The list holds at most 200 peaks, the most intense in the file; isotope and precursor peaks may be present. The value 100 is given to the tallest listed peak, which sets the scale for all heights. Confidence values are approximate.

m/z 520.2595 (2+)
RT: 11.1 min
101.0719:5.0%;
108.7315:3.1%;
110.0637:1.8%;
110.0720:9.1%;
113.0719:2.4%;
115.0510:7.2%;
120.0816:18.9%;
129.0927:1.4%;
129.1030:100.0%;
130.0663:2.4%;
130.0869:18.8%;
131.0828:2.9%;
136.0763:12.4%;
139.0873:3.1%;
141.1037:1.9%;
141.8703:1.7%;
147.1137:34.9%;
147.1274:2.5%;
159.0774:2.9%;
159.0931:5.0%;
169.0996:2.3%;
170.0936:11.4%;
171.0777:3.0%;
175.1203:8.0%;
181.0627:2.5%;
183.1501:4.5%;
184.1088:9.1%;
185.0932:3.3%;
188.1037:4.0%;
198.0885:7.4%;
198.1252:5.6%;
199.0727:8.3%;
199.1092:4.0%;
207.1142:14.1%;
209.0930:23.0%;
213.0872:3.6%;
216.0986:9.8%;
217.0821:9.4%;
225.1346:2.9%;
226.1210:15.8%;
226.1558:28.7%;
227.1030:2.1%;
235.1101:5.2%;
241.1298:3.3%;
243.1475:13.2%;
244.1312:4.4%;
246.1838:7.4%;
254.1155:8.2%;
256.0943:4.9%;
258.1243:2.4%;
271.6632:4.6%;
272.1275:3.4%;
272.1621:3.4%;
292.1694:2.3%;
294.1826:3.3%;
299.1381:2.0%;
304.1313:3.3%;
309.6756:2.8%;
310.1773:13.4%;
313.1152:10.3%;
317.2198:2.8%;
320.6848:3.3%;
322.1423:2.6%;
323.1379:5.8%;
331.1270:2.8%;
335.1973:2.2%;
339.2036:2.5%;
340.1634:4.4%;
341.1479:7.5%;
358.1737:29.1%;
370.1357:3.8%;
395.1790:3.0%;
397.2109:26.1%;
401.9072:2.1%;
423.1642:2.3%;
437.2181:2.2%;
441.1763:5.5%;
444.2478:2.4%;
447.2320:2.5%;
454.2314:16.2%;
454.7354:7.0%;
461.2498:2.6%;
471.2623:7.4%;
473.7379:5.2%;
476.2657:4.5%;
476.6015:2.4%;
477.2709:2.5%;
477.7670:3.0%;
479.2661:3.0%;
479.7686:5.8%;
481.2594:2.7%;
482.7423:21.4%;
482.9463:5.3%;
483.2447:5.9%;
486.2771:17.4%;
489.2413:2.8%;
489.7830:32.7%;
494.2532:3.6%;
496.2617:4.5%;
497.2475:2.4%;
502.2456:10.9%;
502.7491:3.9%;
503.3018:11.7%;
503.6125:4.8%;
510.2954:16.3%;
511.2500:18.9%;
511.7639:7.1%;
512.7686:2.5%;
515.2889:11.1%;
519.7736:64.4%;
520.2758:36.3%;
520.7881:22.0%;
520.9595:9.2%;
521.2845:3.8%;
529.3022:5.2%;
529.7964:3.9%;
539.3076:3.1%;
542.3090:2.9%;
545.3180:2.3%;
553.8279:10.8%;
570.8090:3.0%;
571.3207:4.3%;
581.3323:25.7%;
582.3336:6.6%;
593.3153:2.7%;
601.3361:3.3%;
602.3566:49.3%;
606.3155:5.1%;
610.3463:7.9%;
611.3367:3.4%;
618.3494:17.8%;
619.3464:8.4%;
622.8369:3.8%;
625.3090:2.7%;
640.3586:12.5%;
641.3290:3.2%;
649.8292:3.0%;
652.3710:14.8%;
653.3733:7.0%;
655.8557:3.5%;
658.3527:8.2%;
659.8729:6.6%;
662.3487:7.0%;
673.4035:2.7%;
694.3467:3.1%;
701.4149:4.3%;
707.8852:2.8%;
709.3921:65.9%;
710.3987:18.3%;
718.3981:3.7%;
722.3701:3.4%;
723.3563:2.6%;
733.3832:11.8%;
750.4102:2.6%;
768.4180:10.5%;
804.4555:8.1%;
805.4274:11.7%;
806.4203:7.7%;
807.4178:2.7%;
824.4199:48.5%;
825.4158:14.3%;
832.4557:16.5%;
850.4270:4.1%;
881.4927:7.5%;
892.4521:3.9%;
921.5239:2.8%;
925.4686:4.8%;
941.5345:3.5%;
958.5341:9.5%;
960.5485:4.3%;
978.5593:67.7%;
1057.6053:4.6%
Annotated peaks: y1 +K (147.11) | y2 +Y (310.18) | y3 +S (397.21) | y4 +L (510.30) | y5 +A (581.33) | y6 +A (652.37) | y7 +G (709.39) | y8 +D (824.42) | y9 +T (925.47) | b2 +GG (115.05) | b3 +T (216.10) | b4 +D (331.13) | y1-H2O (129.10) | y1-NH3 (130.09) | y2-H2O (292.17) | y9-H2O++ (454.23) | y10-H2O++ (482.74) | b3-H2O (198.09) | b4-H2O (313.12) | b5-H2O (370.14) | b6-H2O (441.18) | a3 (188.10) | p-H2O++ (511.25) | internal ALS (272.16) | imm. Y (136.08) | y9-H2O++ 13C (454.74) | y10-H2O++ 13C (483.24) | y5 13C (582.33) | y6 13C (653.37) | y7 13C (710.40) | y8 13C (825.42)
Rank 1: GGTDGAALSYK (confident)
Modifications: none
Theoretical neutral mass: 1038.4982 Da
Precursor error: +6.0 ppm
Cleavages seen: 9 of 10
Protein: Peptidase T (pepT, A0A8S0WWP2)
Observed mass: 1038.504 Da
Apparently also in the isolation window: NKDPKPLQHWAVK (3+, m/z 520.96): b2 (243.15) | y2 (246.18) | y3 (317.22) | b3 (358.17) | y4 (503.30) | y5 (640.36) | y6 (768.42) | b8 (921.52) | y8 (978.56)

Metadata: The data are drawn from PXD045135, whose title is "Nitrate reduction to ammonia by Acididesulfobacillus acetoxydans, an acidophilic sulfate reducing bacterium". The sample was sourced from Acididesulfobacillus acetoxydans. Sample details: strain: DSM 29876; material: cells; medium: anoxic basal medium with glycerol and yeast extract; time: mid-exponential phase; treatment: nitrate as electron acceptor (20 mM nitrate). The proteins underwent trypsin digestion. These are HCD spectra acquired on Orbitrap Exploris 480.